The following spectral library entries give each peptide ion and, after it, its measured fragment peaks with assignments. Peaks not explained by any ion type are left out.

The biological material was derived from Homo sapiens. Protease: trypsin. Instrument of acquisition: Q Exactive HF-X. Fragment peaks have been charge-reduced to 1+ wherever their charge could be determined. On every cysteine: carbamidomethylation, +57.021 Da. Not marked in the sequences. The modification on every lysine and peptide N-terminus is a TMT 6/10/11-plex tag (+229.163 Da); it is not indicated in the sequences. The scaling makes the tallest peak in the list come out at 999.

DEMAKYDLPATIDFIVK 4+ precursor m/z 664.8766
  102.05;42 = Imm-E
  120.08;338 = Imm-F
  136.08;223 = Imm-Y
  230.17;193 = intact tag
  252.13;48 = internal PAT-H2O
  270.15;37 = internal PAT
  376.28;352 = y1
  475.34;532 = y2
  498.26;41 = internal PATID
  588.43;132 = y3
  735.50;54 = y4
  850.52;56 = y5
  1033.58;100 = b5
  1196.64;42 = b6
  1311.67;999 = b7
  1424.75;558 = b8
  1521.80;55 = b9
  1592.84;167 = b10
  1675.88;164 = b11-H2O
  1693.89;76 = b11
Estimated probability: 0.99